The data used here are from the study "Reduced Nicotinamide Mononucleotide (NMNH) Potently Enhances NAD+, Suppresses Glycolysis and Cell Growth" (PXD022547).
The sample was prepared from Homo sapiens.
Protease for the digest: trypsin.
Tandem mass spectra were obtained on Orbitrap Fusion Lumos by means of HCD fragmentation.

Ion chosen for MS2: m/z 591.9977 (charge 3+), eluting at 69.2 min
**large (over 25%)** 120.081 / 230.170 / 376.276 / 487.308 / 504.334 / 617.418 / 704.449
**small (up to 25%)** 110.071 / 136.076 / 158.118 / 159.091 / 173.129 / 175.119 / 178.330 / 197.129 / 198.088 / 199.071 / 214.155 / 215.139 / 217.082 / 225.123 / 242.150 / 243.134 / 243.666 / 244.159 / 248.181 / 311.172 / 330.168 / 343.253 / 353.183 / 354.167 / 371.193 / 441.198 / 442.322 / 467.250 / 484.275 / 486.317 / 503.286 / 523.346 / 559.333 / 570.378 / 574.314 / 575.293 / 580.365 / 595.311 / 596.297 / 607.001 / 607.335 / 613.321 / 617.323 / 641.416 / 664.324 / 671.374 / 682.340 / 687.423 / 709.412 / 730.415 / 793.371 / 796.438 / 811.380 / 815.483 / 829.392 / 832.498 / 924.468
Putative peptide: QLELESELQSLQK[+229.1629]
Posterior probability: 0.99
PTMs: a TMT 6/10/11-plex tag on K13
Bond coverage: 9 of 12
From protein: Kinesin-like protein KIF15 (KIF15, Q9NS87)
Taxon: Homo sapiens
Order not shown by the fragments: Q1-L2, S6-E7, L8-Q9
What each peak is: 199.071 internal-ES-H2O; 214.155 a2; 215.139 internal-LE-CO; 217.082 internal-ES; 225.123 b2-NH3; 230.170 tag ion; 242.150 b2; 243.134 internal-LE; 244.159 y2-NH3²⁺; 330.168 internal-LES; 353.183 b3-H2O; 354.167 b3-NH3; 371.193 b3; 376.276 y1; 467.250 b4-NH3; 484.275 b4; 487.308 y2-NH3; 504.334 y2; 595.311 b5-H2O; 596.297 b5-NH3; 613.321 b5; 617.418 y3; 682.340 b6-H2O; 687.423 y4-NH3; 704.449 y4; 811.380 b7-H2O; 815.483 y5-NH3; 829.392 b7; 924.468 b8-H2O